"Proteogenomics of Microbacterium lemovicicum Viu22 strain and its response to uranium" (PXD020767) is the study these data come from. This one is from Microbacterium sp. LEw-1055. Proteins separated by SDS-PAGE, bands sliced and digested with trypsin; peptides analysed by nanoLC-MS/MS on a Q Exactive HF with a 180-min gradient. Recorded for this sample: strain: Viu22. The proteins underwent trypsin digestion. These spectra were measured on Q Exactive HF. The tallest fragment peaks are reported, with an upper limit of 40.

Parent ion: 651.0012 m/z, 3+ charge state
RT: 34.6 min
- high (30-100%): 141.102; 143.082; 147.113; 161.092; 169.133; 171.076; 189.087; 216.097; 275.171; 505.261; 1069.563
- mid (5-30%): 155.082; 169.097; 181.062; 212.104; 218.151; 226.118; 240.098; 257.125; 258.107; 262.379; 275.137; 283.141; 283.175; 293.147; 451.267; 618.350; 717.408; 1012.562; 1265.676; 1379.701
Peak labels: int PA-CO at 141.102 | y1 at 147.113 | int GP at 155.082 | a2 at 161.092 | int PA at 169.097 | b2-H2O at 171.076 | b2 at 189.087 | int GGP at 212.104 | int SQ at 216.097 | y2 at 218.151 | int QP at 226.118 | b3-H2O at 258.107 | y3 at 275.171 | int PAGG at 283.141 | int THVI at 451.267 | y5 at 505.261 | y6 at 618.350 | y7 at 717.408 | y10 at 1012.562 | y11 at 1069.563 | y13 at 1265.676 | y15 at 1379.701
Assignment: STSQPAGGPVGGTHVITEGAK
Est. probability: 0.99
Modifications: none; Calculated monoisotopic mass: 1949.9807 Da; Matched intensity: 79%; Backbone bonds with an ion: 11 of 20; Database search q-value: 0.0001